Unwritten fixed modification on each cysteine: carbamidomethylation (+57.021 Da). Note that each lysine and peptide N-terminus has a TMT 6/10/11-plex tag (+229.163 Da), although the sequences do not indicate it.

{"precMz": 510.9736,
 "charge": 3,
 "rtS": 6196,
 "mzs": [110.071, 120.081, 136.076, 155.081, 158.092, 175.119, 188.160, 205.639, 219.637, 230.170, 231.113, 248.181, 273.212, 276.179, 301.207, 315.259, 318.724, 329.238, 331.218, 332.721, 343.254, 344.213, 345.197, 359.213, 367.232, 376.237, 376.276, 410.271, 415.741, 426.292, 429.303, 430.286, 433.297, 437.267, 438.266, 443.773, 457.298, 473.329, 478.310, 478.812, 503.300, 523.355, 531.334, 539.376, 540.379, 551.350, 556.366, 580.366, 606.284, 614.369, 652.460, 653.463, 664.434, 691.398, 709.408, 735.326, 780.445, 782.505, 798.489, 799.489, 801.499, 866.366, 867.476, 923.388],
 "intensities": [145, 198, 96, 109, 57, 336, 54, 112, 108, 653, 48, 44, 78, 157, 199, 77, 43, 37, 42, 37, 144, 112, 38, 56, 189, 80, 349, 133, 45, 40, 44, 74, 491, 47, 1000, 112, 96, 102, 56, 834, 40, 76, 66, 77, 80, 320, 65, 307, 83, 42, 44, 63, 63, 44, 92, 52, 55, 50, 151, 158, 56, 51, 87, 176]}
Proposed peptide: AHLLSAEFGK
How sure: 0.99
Also possible: nothing close
Modified residues: only the fixed ones
Monoisotopic mass: 1529.8972 Da
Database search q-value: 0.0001
Observed mass: 1529.899 Da
Fragment ions:
* 110.07 = imm(H)
* 120.08 = imm(F)
* 219.64 = b2^2+
* 230.17 = cleaved tag
* 273.21 = a1
* 276.18 = b3^2+
* 301.21 = b1
* 332.72 = b4^2+
* 367.23 = b5-H2O^2+
* 376.24 = b5^2+
* 376.28 = y1
* 410.27 = a2
* 433.30 = y2
* 438.27 = b2
* 523.36 = a3
* 551.35 = b3
* 580.37 = y3
* 664.43 = b4
* 691.40 = y4-H2O
* 709.41 = y4
* 780.45 = y5
* 867.48 = y6

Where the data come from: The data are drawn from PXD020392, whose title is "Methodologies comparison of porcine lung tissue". Organism of origin: Sus scrofa domesticus. Proteins were cut into peptides with trypsin. The spectra come from Orbitrap Fusion Lumos, and fragmentation was by HCD.